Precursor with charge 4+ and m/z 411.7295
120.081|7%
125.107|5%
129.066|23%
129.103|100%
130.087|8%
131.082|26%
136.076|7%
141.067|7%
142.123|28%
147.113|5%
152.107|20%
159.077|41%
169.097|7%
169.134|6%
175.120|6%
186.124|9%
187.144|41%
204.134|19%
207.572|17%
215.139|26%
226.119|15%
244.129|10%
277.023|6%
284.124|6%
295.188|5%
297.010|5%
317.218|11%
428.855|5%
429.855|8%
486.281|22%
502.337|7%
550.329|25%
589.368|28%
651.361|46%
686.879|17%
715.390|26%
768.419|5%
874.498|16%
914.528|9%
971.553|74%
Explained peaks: 147.113 (y1); 204.134 (y2); 317.218 (y3); 502.337 (y4); 589.368 (y5); 295.188 (y5(2+)); 874.498 (y8); 971.553 (y9); 486.281 (y9(2+)); 550.329 (y10(2+)); 651.361 (y12(2+)); 686.879 (y13(2+)); 715.390 (y14(2+)); 215.139 (b2); 129.103 (y1-H2O); 130.087 (y1-NH3); 186.124 (y2-H2O); 187.144 (a2); 129.066 (internal GA); 131.082 (internal TG-CO); 141.067 (internal TG-H2O); 159.077 (internal TG); 244.129 (internal DK); 284.124 (internal PGE)
Suggested sequence: LTGASDKPGEVSK(cam)LGK
Confidence in the match: 0.90
Mods: carbamidomethylation on K13
Formula: C70H122N20O25
Error: -0.1 ppm
Bonds covered: 11 of 15
Protein match: Gamma-butyrobetaine dioxygenase (BBOX1, O75936)
Observed mass: 1642.889 Da
Order taken from the database: L1-T2, S5-D6, G9-V11

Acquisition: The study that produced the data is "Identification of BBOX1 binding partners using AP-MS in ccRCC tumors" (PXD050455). Organism of origin: Homo sapiens. The sample: material: cell-derived xenograft tumor; extract: HA-agarose immunoprecipitate, tryptic digest. The protein sample was treated with trypsin for digestion. The fragmentation method was HCD, and the measurements were made on Q Exactive HF.